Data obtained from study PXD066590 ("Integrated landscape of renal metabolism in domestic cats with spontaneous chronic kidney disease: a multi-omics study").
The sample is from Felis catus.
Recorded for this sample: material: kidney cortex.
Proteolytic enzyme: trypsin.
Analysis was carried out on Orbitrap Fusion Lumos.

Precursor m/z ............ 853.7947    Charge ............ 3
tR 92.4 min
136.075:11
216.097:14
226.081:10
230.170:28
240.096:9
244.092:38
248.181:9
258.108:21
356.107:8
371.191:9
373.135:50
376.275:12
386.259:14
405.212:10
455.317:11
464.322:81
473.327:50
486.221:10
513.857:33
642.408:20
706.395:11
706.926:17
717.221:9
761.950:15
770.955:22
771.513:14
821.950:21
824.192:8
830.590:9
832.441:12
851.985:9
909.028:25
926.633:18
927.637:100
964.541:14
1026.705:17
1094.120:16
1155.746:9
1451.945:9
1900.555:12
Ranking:
  NEELEQLYQEQEVPK[TMT6plex]PK[TMT6plex] 99%
Modifications: a TMT 6/10/11-plex tag on K15 and a TMT 6/10/11-plex tag on K17; Elemental formula: C108[13C]8H185N25[15N]2O37; Calculated mass: 2558.3634 Da; Share of listed intensity explained: 82%; Cleavages seen: 13 of 16; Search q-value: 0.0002; Protein match: pyridoxal 5'-phosphate synthase (PNPO, A0ABI8AJ43); Observed mass: 2558.362 Da; Residues whose order the peaks leave open: N1-E2, E5-Q6, L7-Y8
Ion assignments: [(136.075, "imm Y"), (216.097, "a2"), (226.081, "b2-H2O"), (230.170, "tag ion"), (240.096, "int(EQ-H2O)"), (244.092, "b2"), (258.108, "int(EQ)"), (356.107, "b3-NH3"), (371.191, "int(LEQ)"), (373.135, "b3"), (376.275, "y1"), (405.212, "int(QLY)"), (455.317, "y2-H2O"), (464.322, "y4²⁺"), (473.327, "y2"), (486.221, "b4"), (513.857, "y5²⁺"), (642.408, "y7²⁺"), (706.926, "y8²⁺"), (761.950, "y9-H2O²⁺"), (770.955, "y9²⁺"), (830.590, "y3"), (909.028, "y11²⁺"), (927.637, "y4"), (964.541, "y12-NH3²⁺"), (1026.705, "y5"), (1094.120, "y14²⁺"), (1155.746, "y6")]